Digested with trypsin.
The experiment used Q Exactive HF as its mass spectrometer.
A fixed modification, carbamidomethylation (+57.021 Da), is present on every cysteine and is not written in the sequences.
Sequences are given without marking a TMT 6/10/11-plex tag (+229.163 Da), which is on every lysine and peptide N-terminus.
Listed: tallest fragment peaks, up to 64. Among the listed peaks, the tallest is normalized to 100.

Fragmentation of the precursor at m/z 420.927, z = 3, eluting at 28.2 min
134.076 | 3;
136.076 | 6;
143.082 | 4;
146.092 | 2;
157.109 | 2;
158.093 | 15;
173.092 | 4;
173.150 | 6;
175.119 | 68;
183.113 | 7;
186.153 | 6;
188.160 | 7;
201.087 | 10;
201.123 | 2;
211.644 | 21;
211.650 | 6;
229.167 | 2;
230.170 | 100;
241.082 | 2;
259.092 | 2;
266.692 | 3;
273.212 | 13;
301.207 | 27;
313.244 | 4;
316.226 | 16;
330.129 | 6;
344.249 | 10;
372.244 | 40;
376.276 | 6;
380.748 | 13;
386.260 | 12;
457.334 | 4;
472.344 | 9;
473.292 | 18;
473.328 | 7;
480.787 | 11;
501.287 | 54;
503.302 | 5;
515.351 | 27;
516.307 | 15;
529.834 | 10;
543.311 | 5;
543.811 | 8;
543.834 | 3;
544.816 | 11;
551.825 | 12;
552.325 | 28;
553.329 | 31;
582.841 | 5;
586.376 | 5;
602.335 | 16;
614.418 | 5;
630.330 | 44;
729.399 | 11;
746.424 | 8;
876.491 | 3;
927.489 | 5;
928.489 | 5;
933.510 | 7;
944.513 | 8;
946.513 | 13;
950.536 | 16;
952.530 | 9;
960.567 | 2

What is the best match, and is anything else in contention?
AAEEVKR (99%)

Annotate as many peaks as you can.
[(175.119, "y1+"), (266.692, "y2++"), (316.226, "y3++"), (380.748, "y4++"), (960.567, "y6+"), (480.787, "y6++"), (301.207, "b1+"), (372.244, "b2+"), (501.287, "b3+"), (630.330, "b4+"), (729.399, "b5+"), (543.834, "b6++"), (157.109, "y1-H2O+"), (158.093, "y1-NH3+"), (515.351, "y2-NH3+"), (614.418, "y3-NH3+"), (273.212, "a1+"), (344.249, "a2+"), (473.292, "a3+"), (602.335, "a4+"), (173.092, "int. AE-CO"), (201.087, "int. AE"), (241.082, "int. EE-H2O"), (259.092, "int. EE"), (330.129, "int. AEE"), (457.334, "int. VK"), (586.376, "int. EVK"), (230.170, "cleaved tag")]

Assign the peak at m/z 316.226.
m/z 316.226 is labelled y3++, which refers to the last 3 residues (VKR), charge 2+.

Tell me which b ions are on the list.
b1, b2, b3, b4, b5 and b6.